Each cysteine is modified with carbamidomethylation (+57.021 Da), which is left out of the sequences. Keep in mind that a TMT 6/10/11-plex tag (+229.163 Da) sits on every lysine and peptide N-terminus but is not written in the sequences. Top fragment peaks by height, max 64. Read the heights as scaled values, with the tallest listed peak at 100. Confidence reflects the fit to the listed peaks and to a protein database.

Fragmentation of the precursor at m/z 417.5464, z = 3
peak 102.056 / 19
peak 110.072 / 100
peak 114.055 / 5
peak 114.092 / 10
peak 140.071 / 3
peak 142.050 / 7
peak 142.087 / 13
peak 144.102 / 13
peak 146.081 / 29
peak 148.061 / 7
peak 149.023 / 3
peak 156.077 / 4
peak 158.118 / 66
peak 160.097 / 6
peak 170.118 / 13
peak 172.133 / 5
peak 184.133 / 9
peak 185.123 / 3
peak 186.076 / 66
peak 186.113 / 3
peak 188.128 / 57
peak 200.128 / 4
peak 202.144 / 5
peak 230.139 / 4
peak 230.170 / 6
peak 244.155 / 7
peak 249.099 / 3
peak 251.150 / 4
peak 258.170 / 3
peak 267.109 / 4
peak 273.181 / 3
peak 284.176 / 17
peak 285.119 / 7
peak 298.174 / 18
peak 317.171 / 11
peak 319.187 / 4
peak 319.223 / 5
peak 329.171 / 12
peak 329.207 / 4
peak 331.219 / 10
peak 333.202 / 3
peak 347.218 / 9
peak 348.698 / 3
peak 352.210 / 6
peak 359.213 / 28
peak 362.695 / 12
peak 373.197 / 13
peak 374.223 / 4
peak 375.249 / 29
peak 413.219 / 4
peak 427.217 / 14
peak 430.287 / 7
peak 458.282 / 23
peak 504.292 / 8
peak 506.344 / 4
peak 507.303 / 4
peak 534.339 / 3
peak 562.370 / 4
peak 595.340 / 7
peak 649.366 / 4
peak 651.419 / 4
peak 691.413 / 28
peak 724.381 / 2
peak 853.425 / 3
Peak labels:
102.056: immonium E
110.072: immonium H
148.061: y1
230.170: cleaved tag
267.109: y2-H2O
285.119: y2
298.174: b3^2
331.219: a1
359.213: b1
362.695: b4^2
427.217: b5^2
430.287: a2
458.282: b2
595.340: b3
724.381: b4
853.425: b5
Match: EVHEELHE
Estimated confidence: almost certain, 99%
Theoretical neutral mass: 1249.6142 Da
Mass error: +2.6 ppm
Explained intensity: 34%
Bonds covered: 7 of 7
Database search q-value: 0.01
Source protein: Titin (Ttn, A2ASS6)
Protein positions: 10042-10049
Organism: Mus musculus
Cleavage: one end was not made by the enzyme
Residues whose order the peaks leave open: none

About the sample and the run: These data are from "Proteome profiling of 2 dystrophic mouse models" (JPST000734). The analysed material came from Mus musculus. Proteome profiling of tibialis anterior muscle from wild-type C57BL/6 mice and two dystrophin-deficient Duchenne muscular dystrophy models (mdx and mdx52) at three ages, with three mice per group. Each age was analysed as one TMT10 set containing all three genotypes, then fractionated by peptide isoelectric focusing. Proteins were subjected to digestion with trypsin. Data were collected with HCD fragmentation on Q Exactive.